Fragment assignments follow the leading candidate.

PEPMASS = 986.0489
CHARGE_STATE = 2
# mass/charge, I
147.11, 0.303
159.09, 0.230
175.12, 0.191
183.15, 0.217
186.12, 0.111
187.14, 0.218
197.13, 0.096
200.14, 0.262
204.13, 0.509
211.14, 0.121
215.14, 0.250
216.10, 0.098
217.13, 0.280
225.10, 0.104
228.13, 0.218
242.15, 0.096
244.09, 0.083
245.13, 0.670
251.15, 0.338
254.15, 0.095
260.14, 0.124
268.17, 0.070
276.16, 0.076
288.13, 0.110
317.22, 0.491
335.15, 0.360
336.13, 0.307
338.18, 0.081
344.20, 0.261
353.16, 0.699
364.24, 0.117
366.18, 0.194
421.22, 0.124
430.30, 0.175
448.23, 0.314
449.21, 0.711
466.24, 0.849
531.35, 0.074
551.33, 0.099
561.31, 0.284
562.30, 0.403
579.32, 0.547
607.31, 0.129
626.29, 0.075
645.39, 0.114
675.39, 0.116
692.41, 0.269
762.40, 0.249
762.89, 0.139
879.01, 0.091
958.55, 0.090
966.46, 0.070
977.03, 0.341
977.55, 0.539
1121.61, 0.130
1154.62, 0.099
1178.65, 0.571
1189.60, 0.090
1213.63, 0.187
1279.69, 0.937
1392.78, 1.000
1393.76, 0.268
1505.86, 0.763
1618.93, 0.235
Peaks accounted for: y1 +K (147.11) | y2 +G (204.13) | y3 +L (317.22) | y4 +L (430.30) | y5 +T (531.35) | y6 +N (645.39) | y9 +EAL (958.55) | y10 +Y (1121.61) | y10++ (561.31) | y11 +G (1178.65) | y12 +T (1279.69) | y13 +L (1392.78) | y14 +I (1505.86) | y15 +L (1618.93) | b2 +QS (216.10) | b3 +H (353.16) | b4 +L (466.24) | b5 +I (579.32) | b6 +L (692.41) | b11 (1213.63) | b11++ (607.31) | y2-H2O (186.12) | b3-H2O (335.15) | b3-NH3 (336.13) | b4-H2O (448.23) | b4-NH3 (449.21) | b5-NH3 (562.30) | b6-NH3 (675.39) | b14-H2O++ (762.40) | b14-NH3++ (762.89) | a5 (551.33) | precursor-H2O++ (977.03) | precursor-NH3++ (977.55) | int(LT-CO) (187.14) | int(LT-H2O) (197.13) | int(LN-CO) (200.14) | int(LT) (215.14) | int(SH) (225.10) | int(LN) (228.13) | int(HL) (251.15) | int(SHL) (338.18) | int(HLI) (364.24)
Peptide: QSHLILTGYEALNTLLGK
Assignment confidence: near certain
Modifications: none
Elemental formula: C89H147N23O27
Backbone bonds with an ion: 15 of 17
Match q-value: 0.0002
Protein match: Acetyl-CoA carboxylase (pod-2, H2L0M0)
Species: Caenorhabditis elegans
Residues whose order the peaks leave open: Q1-S2, E10-A11

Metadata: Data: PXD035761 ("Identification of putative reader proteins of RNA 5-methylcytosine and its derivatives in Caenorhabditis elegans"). Species of origin: Caenorhabditis elegans. Experimental condition: material: whole worm lysate, RNA bait pulldown; time: gravid adult; medium: NGM plates with E. coli HB101. The digestion used trypsin. What were the spectra measured on? Q Exactive. The peak lists were processed by MaxQuant, which moves fragments of known charge to their 1+ m/z.